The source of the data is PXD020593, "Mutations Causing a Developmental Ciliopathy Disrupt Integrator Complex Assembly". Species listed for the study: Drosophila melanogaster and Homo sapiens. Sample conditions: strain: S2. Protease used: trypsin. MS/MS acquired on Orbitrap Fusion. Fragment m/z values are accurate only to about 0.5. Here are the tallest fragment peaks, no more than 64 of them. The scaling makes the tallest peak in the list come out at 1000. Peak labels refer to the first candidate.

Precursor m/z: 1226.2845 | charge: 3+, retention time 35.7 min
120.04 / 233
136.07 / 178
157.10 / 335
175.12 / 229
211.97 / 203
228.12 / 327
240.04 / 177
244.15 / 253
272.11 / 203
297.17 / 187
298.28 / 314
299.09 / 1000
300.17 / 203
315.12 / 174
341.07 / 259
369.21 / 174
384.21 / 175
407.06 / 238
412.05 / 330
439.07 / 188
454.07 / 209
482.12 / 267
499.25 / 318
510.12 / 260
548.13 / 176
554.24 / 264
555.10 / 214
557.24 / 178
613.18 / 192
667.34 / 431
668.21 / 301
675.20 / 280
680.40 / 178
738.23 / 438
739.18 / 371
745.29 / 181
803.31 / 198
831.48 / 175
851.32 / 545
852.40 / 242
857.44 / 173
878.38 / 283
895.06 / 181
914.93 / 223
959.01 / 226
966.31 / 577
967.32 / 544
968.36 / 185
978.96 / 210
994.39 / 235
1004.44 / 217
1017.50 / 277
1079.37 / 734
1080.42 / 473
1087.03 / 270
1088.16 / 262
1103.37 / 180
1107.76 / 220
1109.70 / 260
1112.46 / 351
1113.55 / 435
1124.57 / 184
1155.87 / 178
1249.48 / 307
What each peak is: immonium Y = 136.07; a2+ = 157.10; y1+ = 175.12; b3+ = 299.09; b4+ = 412.05; y3+ = 439.07; b5-NH3+ = 482.12; b5+ = 499.25; y4+ = 554.24; y5+ = 667.34; y6+ = 738.23; y7+ = 851.32; y7+ 13C = 852.40; b9-NH3+ = 878.38; y8+ = 966.31; b10+ = 994.39; b19++ = 1004.44; y9+ = 1079.37; y9+ 13C = 1080.42; y11+ = 1249.48
Top candidate: ALNLSPNNAVVHGNLAC(+57.02)VYYEQGLIDLAIDTYR (prob. 90%)
Mods: carbamidomethylation on C17 | Formula: C163H254N44O51S | Error: -1.0 ppm | Backbone bonds with an ion: 14 of 32 | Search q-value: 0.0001 | Species: Drosophila melanogaster